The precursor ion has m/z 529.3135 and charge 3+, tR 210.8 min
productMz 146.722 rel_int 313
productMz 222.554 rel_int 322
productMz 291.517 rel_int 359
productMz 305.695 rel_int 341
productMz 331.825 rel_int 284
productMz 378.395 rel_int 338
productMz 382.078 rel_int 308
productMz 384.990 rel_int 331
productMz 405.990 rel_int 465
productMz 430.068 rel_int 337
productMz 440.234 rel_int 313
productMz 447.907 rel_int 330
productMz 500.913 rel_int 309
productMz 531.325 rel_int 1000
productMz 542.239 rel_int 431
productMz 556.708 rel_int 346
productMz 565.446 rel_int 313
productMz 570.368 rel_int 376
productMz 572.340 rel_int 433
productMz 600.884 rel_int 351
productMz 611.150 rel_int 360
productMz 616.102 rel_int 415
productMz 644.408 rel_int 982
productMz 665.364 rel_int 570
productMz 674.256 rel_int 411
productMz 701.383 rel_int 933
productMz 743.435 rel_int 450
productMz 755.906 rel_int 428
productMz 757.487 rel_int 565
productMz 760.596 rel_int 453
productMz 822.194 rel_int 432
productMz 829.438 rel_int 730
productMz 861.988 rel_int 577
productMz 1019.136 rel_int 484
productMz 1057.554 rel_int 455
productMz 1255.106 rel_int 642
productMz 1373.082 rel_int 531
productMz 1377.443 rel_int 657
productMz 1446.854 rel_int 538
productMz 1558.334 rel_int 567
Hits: {"[TMT6plex]-VGWEQLLTAIAR": 0.90}
Monoisotopic mass: 1584.9191 Da
Error: -0.2 ppm
Observed mass: 1584.919 Da
Residues whose order the peaks leave open: V1-W3, T8-R12
Matched peaks:
y5	531.325
b3	572.340
y6	644.408
b4	701.383
y7	757.487
b5	829.438

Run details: The specimen is from Mytilus galloprovincialis. Sample details: run type: fraction series; material: gills; mixed conditions: control, solvent control (acetone) and TDCPP 10 µg/L at 7 and 28 days; extract: high pH reversed-phase peptide fraction; fraction: fraction 8. Enzymatic digestion was performed using trypsin. Recorded on LTQ Orbitrap Elite.